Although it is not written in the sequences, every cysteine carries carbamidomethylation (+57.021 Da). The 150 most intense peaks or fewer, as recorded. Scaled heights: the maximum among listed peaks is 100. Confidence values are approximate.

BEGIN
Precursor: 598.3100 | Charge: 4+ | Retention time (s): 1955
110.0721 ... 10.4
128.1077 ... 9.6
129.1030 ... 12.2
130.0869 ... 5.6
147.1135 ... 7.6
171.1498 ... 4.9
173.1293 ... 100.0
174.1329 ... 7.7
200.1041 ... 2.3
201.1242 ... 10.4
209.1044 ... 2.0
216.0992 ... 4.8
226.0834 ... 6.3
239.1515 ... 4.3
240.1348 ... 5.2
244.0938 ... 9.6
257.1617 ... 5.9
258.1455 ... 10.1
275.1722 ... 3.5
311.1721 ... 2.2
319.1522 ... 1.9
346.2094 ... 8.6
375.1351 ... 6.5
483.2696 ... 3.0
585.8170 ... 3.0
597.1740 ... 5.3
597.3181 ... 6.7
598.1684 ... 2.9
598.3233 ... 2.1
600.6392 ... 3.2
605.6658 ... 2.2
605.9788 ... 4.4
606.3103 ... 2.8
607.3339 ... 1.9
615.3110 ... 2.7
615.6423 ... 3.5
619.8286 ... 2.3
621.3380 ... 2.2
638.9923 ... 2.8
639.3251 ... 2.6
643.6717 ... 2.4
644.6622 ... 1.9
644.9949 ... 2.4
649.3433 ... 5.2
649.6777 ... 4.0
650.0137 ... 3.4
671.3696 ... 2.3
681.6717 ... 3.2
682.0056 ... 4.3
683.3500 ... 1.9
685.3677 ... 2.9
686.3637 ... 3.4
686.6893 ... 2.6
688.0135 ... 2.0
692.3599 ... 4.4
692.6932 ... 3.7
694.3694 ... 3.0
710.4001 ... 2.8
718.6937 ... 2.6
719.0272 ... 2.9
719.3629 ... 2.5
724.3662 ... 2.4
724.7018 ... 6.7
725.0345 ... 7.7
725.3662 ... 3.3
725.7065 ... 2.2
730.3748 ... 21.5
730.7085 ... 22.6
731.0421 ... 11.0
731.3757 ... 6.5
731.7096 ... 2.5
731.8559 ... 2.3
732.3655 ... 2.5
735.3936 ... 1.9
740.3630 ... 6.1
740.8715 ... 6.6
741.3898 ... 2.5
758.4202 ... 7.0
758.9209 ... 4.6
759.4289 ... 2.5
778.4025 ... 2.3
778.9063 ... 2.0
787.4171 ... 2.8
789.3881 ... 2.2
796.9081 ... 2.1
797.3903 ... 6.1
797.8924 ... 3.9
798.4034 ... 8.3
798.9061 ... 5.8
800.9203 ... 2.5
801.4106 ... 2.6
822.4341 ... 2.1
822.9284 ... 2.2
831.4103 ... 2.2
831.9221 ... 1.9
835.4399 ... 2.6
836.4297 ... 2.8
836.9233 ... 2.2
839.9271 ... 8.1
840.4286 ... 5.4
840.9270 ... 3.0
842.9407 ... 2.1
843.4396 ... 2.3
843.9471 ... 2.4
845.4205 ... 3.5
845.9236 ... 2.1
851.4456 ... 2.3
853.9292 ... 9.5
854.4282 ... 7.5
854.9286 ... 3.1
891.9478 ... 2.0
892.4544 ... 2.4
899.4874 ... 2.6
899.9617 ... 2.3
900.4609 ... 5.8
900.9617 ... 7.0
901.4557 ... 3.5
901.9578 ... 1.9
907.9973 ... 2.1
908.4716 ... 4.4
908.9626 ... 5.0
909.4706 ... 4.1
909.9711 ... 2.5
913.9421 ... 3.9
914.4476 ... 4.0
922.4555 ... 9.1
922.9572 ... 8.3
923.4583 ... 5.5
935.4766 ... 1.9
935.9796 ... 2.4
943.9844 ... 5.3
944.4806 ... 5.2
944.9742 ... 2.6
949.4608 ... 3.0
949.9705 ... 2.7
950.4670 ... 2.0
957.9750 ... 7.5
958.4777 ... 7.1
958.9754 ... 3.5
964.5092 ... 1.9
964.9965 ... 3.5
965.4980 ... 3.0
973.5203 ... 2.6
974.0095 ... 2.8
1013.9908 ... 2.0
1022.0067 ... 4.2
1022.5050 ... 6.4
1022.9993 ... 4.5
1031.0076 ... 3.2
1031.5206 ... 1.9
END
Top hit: SINEMLADRHLQRDNLHAQK with an M+1 precursor
P(correct): 80%
Lower-ranked matches: SIN(deam)EMLADRHLQRDNLHAQK, 10%
From protein: Protein-arginine deiminase type-1 (PADI1, Q9ULC6); Protein's organism: Homo sapiens
Fragment annotation under the best match:
- y1 +K, 147.1135
- y2 +Q, 275.1722
- y3 +A, 346.2094
- y4 +H, 483.2696
- y6 +NL, 710.4001
- y12^2, 758.4202
- y14^2 +AD, 851.4456
- y15^2 +L, 907.9973
- y15^3, 605.6658
- y16^2 +M, 973.5203
- y16^3, 649.3433
- y17^3 +E, 692.3599
- y18^3 +N, 730.3748
- b2 +SI, 201.1242
- b17^2, 1022.5050
- y1-H2O, 129.1030
- y1-NH3, 130.0869
- y2-H2O, 257.1617
- y2-NH3, 258.1455
- y8-NH3, 964.5092
- y11-H2O^2, 671.3696
- y14-NH3^2, 842.9407
- y15-NH3^2, 899.4874
- y16-NH3^2, 964.9965
- b14-H2O^2, 831.4103
- b17-NH3^2, 1013.9908
- a2, 173.1293
- int AQ, 200.1041
- int HA, 209.1044
- int NE-CO, 216.0992
- int NE-H2O, 226.0834
- int NE, 244.0938
- int NEM, 375.1351
- imm. H, 110.0721
- a2 13C, 174.1329
- y16^3 13C, 649.6777
- y16^3 13C2, 650.0137
- y17^3 13C, 692.6932
- y18^3 13C, 730.7085
- y18^3 13C2, 731.0421
- y18^3 13C3, 731.3757
- y12^2 13C, 758.9209
- y12^2 13C2, 759.4289
- y14-NH3^2 13C, 843.4396
- y14-NH3^2 13C2, 843.9471
- y16-NH3^2 13C, 965.4980
- b17^2 13C, 1022.9993

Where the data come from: Source species: Homo sapiens. The protease used was trypsin. Note that fragmentation was by HCD.